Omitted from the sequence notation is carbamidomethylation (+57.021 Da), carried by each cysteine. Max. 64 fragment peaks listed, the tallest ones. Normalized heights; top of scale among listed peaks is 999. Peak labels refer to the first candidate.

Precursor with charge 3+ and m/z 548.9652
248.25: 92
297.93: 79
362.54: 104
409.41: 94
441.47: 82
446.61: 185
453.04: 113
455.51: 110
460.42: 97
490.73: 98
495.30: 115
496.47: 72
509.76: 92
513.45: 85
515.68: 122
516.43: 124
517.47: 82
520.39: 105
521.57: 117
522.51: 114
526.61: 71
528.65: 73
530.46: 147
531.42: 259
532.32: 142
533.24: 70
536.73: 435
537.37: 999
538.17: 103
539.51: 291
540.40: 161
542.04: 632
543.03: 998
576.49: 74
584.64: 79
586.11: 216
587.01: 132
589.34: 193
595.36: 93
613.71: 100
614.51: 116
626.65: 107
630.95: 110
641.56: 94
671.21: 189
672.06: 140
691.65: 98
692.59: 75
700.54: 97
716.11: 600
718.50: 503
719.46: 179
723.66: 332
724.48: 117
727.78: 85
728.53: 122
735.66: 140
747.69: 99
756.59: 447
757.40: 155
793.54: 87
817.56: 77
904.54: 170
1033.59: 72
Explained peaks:
248.25  y2
409.41  y7 2+
453.04  y8 2+
460.42  y4
495.30  b5-H2O
513.45  b5
528.65  b10 2+
543.03  precursor-H2O 3+
589.34  y5
595.36  b6-NH3
630.95  y11 2+
718.50  y6
719.46  y6 M+1
723.66  y13 2+
817.56  y7
904.54  y8
1033.59  y9
Sequences that fit:
* QAGQKVESVEELVTK | 99%
Monoisotopic mass: 1643.8730 Da
Mass error: +0.5 ppm
Explained intensity: 29%
Bond coverage: 10 of 14
Order not fixed by the main ion series: Q1-A2, G3-Q4, L12-V13, T14-K15

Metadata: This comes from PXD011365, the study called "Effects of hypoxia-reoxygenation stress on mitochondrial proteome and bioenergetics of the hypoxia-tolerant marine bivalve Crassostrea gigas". The sample was sourced from Magallana gigas. Recorded for this sample: material: gill mitochondria; extract: phosphoprotein-enriched mitochondrial proteins. The protease here was trypsin. MS2 resolution: low (0.5 m/z tolerance).